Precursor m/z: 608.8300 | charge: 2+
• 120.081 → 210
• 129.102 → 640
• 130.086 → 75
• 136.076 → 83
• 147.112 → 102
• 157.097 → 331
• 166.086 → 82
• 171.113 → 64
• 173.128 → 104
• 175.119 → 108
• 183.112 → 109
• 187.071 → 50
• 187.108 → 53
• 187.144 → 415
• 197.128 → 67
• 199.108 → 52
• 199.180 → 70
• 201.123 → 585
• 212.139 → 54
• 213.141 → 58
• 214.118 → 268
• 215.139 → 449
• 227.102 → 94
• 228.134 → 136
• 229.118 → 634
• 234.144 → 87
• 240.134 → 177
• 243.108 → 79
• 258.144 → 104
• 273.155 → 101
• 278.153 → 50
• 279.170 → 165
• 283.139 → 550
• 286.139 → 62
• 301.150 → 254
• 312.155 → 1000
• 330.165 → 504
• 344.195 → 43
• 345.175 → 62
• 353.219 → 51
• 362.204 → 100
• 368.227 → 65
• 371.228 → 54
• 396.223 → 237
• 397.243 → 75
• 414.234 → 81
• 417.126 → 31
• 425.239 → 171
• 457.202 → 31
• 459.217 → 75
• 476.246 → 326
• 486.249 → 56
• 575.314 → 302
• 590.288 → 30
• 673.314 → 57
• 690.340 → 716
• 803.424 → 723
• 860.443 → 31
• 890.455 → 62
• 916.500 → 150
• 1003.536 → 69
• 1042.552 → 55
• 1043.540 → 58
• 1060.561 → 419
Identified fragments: 147.11 = y1 +K, 234.14 = y2 +S, 362.20 = y3 +Q, 476.25 = y4 +N, 575.31 = y5 +V, 690.34 = y6 +D, 803.42 = y7 +I, 916.50 = y8 +L, 1003.54 = y9 +S, 1060.56 = y10 +G, 157.10 = b1 +[Carbamyl]-I, 214.12 = b2 +G, 301.15 = b3 +S, 414.23 = b4 +L, 130.09 = y1-NH3, 344.20 = y3-H2O, 345.18 = y3-NH3, 459.22 = y4-NH3, 673.31 = y6-NH3, 1042.55 = y10-H2O, 1043.54 = y10-NH3, 283.14 = b3-H2O, 396.22 = b4-H2O, 129.10 = a1, 273.16 = a3, 173.13 = internal-SL-CO, 183.11 = internal-SL-H2O, 201.12 = internal-SL, 229.12 = internal-ID, 240.13 = internal-GSL-H2O, 243.11 = internal-NQ, 258.14 = internal-GSL, 371.23 = internal-GSLI, 457.20 = internal-DVNQ
Call: [Carbamyl]-IGSLIDVNQSK, very strong, 99%
Modified residues: carbamylation on the N-terminus
Monoisotopic mass: 1215.6459 Da
Mass error: -0.4 ppm
Backbone bonds with an ion: 10 of 10
Order not fixed by the main ion series: none

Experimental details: Organism(s): Homo sapiens. Method-development study that tests isoelectric focusing of peptides on immobilized pH gradient (IPG) strips as a first fractionation dimension for deep shotgun proteomics of HEK293 cells. Different strip types, strip cutting schemes (e.g. 6 versus 24 pieces), peptide loads (25 µg, 250 µg, 1 mg) and elution steps were compared, with unfractionated digests as reference. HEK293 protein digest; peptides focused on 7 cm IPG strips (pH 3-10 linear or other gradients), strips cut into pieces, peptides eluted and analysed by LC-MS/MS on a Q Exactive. Sample details: run type: fraction series; strain: HEK293; material: cells; dose: 250 µg peptide; fraction: 01. The proteins underwent trypsin digestion. Fragmentation used: HCD.